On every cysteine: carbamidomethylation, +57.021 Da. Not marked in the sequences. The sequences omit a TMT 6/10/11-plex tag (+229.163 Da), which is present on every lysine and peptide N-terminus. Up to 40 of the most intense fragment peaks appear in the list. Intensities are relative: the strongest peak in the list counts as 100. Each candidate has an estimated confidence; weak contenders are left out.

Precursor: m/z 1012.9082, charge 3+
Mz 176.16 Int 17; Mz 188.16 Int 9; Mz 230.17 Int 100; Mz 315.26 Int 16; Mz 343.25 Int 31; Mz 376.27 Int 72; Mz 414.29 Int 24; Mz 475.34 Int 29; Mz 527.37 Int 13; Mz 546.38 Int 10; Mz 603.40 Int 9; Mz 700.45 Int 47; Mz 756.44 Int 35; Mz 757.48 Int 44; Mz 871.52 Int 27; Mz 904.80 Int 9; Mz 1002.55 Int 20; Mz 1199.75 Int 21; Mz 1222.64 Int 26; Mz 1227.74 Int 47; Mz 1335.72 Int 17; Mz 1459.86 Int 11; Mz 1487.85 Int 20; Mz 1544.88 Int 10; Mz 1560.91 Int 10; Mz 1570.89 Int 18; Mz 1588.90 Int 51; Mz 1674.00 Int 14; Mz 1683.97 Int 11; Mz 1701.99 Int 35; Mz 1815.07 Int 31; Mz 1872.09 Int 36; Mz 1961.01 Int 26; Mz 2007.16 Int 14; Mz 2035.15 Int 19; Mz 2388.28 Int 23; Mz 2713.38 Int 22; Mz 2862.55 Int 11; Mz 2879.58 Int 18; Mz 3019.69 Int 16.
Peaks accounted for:
- y(1), 376.27
- y(2), 475.34
- y(3), 546.38
- y(4), 603.40
- y(5), 700.45
- y(6), 757.48
- y(7), 871.52
- y(8), 1002.55
- y(10), 1222.64
- y(11), 1335.72
- b(1), 343.25
- b(2), 414.29
- b(3), 527.37
- b(5), 756.44
- b(7), 1227.74
- b(9), 1487.85
- b(10), 1588.90
- b(11), 1701.99
- b(12), 1815.07
- b(13), 1872.09
- b(14), 2035.15
- b(10)-H2O, 1570.89
- b(11)-H2O, 1683.97
- a(1), 315.26
- a(7), 1199.75
- a(9), 1459.86
- a(10), 1560.91
- a(11), 1674.00
- a(14), 2007.16
- cleaved tag, 230.17
Candidates:
1) LALNDNKPYTILGYMNGPGAVK, 99%
Elemental formula: C130[13C]12H229N30[15N]3O37S
Calculated monoisotopic mass: 3035.7086 Da
Mass error: -1.9 ppm
From protein: alkaline phosphatase (NEMVEDRAFT_v1g162264, A7RSL3)
Neutral mass: 3035.703 Da
Order not shown by the fragments: N4-D5, N6-K7, P8-Y9

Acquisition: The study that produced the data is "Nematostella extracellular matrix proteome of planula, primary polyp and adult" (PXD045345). The sample material stems from Nematostella vectensis. Sample details: material: decellularized mesoglea (extracellular matrix). The peptides result from digestion with trypsin. The mass spectrometer was Q Exactive.